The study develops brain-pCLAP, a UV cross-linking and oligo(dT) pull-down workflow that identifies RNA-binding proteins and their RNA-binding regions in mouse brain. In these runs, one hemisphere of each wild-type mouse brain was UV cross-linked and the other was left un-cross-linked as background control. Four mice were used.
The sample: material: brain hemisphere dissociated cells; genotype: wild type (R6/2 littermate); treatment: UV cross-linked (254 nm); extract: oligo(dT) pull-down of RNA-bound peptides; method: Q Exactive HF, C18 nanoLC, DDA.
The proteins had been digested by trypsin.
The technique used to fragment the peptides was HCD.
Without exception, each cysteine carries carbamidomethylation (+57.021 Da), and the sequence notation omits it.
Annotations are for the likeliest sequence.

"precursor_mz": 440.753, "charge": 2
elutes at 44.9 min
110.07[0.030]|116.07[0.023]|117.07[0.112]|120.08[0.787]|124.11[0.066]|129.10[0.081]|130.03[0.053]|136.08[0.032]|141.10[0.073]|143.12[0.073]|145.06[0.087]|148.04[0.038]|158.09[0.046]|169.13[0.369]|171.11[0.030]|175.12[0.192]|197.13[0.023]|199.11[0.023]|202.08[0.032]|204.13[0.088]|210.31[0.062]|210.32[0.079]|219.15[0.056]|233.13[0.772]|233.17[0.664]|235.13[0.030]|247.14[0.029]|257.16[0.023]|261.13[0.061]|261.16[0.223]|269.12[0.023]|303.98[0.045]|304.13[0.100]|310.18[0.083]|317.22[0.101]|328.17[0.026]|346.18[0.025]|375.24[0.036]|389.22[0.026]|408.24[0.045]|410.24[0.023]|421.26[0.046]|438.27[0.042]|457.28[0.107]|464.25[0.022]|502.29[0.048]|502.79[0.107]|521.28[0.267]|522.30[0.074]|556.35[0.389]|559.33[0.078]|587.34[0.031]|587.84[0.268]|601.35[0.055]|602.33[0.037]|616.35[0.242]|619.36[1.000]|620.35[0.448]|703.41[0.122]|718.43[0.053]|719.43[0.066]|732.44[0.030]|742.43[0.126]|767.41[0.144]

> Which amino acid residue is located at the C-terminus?
Lysine, i.e. K.

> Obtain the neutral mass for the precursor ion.
879.491 Da [(m/z − 1.00728) × 2].

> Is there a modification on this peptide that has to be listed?
Yes. Modification list: oxidation on M5.

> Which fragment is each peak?
y2 = 204.13; y3 = 317.22; y4 = 464.25; y5 = 521.28; y6 = 620.35; y7 = 767.41; b2 = 261.16; y1-H2O = 129.10; y5-CH4SO = 457.28; y6-CH4SO = 556.35; y7-CH4SO = 703.41; a2 = 233.17; VGM[Oxidation] internal = 304.13; imm F = 120.08

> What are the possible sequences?
LFVGM[Oxidation]LGK [high, 99%]

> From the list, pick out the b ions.
b2.

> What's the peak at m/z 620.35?
m/z 620.35: y6, the last 6 residues (VGMLGK), charge 1+.

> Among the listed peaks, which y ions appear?
y2, y3, y4, y5, y6 and y7.

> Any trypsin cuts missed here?
None.